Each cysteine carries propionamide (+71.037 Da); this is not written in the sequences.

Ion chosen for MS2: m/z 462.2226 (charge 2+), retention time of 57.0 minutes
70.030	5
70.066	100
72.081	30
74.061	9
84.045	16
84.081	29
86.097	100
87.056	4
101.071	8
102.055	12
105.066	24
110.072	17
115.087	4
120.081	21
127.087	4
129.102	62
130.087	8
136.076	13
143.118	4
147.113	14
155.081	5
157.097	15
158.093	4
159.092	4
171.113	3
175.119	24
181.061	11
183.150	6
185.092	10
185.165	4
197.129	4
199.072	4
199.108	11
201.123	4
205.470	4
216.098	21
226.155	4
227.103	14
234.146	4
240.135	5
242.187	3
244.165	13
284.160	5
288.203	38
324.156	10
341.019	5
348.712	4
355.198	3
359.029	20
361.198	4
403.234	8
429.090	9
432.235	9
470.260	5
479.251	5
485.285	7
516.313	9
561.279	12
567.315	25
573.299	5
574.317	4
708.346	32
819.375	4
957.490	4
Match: SQFEAWR (99%)
Mods: none | Matched intensity: 20% | Source protein: PAX3- and PAX7-binding protein 1 (PAXBP1, Q9Y5B6) | Location: 600-606 | Order not fixed by the main ion series: S1-Q2
Ions assigned:
| m/z | ion |
|---|---|
| 84.045 | E-H2O immonium |
| 101.071 | Q immonium |
| 102.055 | E immonium |
| 120.081 | F immonium |
| 158.093 | y1-NH3 |
| 159.092 | W immonium |
| 175.119 | y1 |
| 199.072 | b2-NH3 |
| 216.098 | b2 |
| 361.198 | y2 |
| 432.235 | y3 |
| 561.279 | y4 |
| 708.346 | y5 |
| 819.375 | y6-NH3 |

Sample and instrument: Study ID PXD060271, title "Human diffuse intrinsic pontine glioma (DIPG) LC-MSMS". Source organism: Homo sapiens. Protease: trypsin. Fragmentation: HCD; instrument: Q Exactive HF.